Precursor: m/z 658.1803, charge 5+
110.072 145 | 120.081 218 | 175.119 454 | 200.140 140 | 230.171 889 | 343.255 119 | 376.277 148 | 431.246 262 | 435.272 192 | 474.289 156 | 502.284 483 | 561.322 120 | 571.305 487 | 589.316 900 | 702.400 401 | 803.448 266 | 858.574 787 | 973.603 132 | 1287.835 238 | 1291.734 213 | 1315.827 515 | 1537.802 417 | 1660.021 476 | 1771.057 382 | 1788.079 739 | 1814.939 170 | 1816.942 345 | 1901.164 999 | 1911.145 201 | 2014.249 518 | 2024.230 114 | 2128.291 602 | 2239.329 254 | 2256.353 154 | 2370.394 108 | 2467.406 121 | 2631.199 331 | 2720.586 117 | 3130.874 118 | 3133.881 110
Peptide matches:
1. [TMT6plex]-SNASLTNNQNLIQSLK[TMT6plex]EDLNK[TMT6plex]VR (99%)
PTMs: a TMT 6/10/11-plex tag on the N-terminus, a TMT 6/10/11-plex tag on K16 and a TMT 6/10/11-plex tag on K21
Precursor mass error: +1.1 ppm
Intensity explained: 72%
Cleavages seen: 15 of 22
Protein match: Nucleoprotein TPR (TPR, P12270)
Protein positions: 1385-1407
Species: Homo sapiens
Precursor neutral mass: 3285.865 Da
Residues whose order the peaks leave open: S1-N2, S14-E17, L19-V22
Ion assignments: 175.119 y1 +R | 858.574 y5 | 973.603 y6 +D | 1660.021 y10 | 1788.079 y11 +Q | 1901.164 y12 +I | 2014.249 y13 +L | 2128.291 y14 +N | 2256.353 y15 +Q | 2370.394 y16 +N | 431.246 b2 +[TMT6plex]-SN | 502.284 b3 +A | 589.316 b4 +S | 702.400 b5 +L | 803.448 b6 +T | 1771.057 y11-NH3 | 2239.329 y15-NH3 | 2467.406 y17-NH3 | 571.305 b4-H2O | 474.289 a3 | 561.322 a4 | 230.171 cleaved tag

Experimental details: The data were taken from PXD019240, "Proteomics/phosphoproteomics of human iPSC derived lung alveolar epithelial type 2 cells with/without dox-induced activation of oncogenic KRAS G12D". The sample derives from Homo sapiens. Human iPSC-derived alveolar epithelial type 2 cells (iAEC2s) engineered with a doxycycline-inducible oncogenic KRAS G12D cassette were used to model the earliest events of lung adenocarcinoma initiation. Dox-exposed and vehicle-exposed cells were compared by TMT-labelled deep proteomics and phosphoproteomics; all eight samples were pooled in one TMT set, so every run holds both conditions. Conditions of this sample: strain: iPSC line with NKX2-1 GFP and SFTPC tdTomato reporters; material: iPSC-derived alveolar epithelial type 2 cells; genotype: doxycycline-inducible KRAS G12D in AAVS1; extract: whole proteome; tmt mix: doxycycline vs vehicle. The digestion used trypsin. The mass spectrometer used for acquisition was Q Exactive HF-X. Note that fragments of known charge are reported as if singly charged.